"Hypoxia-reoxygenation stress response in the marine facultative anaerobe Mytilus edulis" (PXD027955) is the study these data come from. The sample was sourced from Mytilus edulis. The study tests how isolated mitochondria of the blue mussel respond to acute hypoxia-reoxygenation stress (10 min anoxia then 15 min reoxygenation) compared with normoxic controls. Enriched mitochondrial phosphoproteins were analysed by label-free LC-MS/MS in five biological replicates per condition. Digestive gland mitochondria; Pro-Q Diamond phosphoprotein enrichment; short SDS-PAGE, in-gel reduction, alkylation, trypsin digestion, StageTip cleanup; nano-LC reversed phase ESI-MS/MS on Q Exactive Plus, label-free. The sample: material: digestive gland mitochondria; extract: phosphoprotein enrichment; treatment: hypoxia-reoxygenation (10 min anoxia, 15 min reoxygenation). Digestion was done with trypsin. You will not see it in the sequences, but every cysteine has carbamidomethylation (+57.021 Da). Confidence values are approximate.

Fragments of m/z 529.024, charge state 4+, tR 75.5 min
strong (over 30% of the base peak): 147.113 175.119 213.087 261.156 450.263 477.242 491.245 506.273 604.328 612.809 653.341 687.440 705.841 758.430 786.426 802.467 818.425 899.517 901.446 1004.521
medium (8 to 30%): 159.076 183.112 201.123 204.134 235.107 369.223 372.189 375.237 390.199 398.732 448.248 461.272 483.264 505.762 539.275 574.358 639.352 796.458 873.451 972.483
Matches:
  ADFANRPSIHSVDVLTEGGK (99%)
Formula: C91H145N27O31
Intensity explained: 32%
Bond coverage: 10 of 19
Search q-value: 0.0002
Neutral mass: 2112.067 Da
Annotation: 147.11 y1, 159.08 a2, 204.13 y2, 261.16 y3, 372.19 y4-H2O, 390.20 y4, 491.25 y5, 604.33 y6, 705.84 b13++, 818.43 y8, 972.48 b9, 1004.52 y10